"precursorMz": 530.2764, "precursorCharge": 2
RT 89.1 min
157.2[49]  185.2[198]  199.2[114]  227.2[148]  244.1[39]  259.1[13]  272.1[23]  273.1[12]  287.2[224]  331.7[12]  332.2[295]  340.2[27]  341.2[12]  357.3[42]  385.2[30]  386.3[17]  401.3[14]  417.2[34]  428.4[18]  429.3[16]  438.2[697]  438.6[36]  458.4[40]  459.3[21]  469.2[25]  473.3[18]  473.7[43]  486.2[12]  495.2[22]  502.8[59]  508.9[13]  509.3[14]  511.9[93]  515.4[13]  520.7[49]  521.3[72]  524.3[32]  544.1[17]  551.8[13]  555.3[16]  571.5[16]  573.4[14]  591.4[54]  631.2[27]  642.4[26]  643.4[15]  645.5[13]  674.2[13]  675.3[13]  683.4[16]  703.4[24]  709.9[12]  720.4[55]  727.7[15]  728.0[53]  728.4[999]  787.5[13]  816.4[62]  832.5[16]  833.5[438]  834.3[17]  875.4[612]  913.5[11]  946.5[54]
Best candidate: LAFPSYFSK (confidence 99%)
Modifications: none; Chemical formula: C53H74N10O13; Theoretical neutral mass: 1058.5437 Da; Precursor mass error: -5.1 ppm; Matched intensity: 58%; Bond coverage: 4 of 8
Peak labels:
| m/z | ion |
|---|---|
| 157.2 | a2 |
| 185.2 | b2 |
| 332.2 | b3 |
| 438.2 | y7++ |
| 473.7 | y8++ |
| 521.3 | parent-H2O++ |
| 631.2 | y5 |
| 728.4 | y6 |
| 875.4 | y7 |
| 946.5 | y8 |

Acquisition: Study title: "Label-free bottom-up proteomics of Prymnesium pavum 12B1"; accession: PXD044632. Sample: Prymnesium parvum. The sample: strain: 12B1; material: lyophilized cell pellet; extract: tryptic peptides (urea/SDS lysate). The peptides come from proteins digested with trypsin. The spectra come from Orbitrap Fusion, and fragmentation was by CID. Fragments were measured at unit resolution, so match them within 0.5 m/z.